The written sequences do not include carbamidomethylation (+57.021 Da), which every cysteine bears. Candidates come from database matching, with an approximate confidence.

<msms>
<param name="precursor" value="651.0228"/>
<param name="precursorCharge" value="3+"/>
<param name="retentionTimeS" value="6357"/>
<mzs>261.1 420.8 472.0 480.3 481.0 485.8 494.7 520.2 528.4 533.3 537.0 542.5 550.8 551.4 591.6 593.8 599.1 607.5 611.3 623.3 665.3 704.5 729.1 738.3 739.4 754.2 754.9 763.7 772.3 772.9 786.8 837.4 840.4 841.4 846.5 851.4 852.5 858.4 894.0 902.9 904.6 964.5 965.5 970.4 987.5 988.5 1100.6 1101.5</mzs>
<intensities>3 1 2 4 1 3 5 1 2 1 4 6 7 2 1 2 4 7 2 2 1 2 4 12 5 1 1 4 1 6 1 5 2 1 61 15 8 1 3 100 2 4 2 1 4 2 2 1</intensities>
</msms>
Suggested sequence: AGLKQLNDFLLDKSFIE
Probability: 0.99
PTMs: none
Elemental formula: C90H143N21O27
Taxon: Schizosaccharomyces pombe
Neutral mass: 1950.047 Da
Order not fixed by the main ion series: A1-D8, S14-F15
Peak identities:
y2: 261.1
b5-H2O: 480.3
b10²⁺: 550.8
b11²⁺: 607.5
y5: 623.3
b13²⁺: 729.1
y6: 738.3
y6 isotope: 739.4
b8: 840.4
b8 isotope: 841.4
y7: 851.4
y7 isotope: 852.5
b16²⁺: 902.9
y8: 964.5
y8 isotope: 965.5
b9: 987.5
b9 isotope: 988.5
b10: 1100.6
b10 isotope: 1101.5

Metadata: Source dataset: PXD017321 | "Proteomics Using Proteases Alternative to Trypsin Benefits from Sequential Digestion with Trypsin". Taxonomy: Schizosaccharomyces pombe OY26. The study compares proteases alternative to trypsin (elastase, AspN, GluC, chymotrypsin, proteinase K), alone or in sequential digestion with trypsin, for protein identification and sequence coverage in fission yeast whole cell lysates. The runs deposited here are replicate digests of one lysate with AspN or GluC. Experimental condition: strain: oy26; material: whole cell lysate; extract: in-gel digest with GluC. Proteins were subjected to digestion with Glu-C. The instrument in this experiment was LTQ Orbitrap Elite; ions were fragmented by CID. Fragment tolerance: 0.5 m/z.